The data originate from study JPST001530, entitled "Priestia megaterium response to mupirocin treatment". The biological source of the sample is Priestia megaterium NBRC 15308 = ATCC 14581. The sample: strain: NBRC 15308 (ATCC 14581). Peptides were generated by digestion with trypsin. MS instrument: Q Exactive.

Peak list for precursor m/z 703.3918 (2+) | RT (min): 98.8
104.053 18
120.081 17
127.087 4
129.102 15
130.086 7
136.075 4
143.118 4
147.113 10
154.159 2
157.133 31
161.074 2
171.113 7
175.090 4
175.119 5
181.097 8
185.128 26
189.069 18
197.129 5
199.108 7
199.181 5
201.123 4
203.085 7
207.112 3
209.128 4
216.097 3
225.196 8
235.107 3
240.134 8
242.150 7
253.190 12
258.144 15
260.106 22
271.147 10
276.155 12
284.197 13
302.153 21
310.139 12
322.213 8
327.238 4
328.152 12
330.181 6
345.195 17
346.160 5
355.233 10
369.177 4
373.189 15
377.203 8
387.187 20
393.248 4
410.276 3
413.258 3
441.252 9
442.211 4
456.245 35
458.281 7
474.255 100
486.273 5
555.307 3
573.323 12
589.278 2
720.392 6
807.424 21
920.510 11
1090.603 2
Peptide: IAMGLLSFVPTEK (near certain)
Formula: C65H108N14O18S | Calculated mass: 1404.7687 Da | Share of listed intensity explained: 78% | Bond coverage: 10 of 12 | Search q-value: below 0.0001 | Protein match: Acetyltransferase family protein (BG04_1297, A0A0B6ALD9) | Observed mass: 1404.769 Da
Ion assignments:
mz,ion
147.11,y1
276.16,y2
377.20,y3
474.26,y4
573.32,y5
720.39,y6
807.42,y7
920.51,y8
185.13,b2
373.19,b4
486.27,b5
129.10,y1-18
130.09,y1-17
258.14,y2-18
456.25,y4-18
157.13,a2
345.20,a4
458.28,a5
143.12,int. GL-28
161.07,int. MG-28
171.11,int. GL
175.09,int. AM-28
181.10,int. PT-18
189.07,int. MG
197.13,int. VP
199.11,int. PT
201.12,int. LS
203.09,int. AM
207.11,int. SF-28
235.11,int. SF
260.11,int. AMG
284.20,int. GLL
302.15,int. MGL
310.14,int. PTE-18
328.15,int. PTE
104.05,imm. M
120.08,imm. F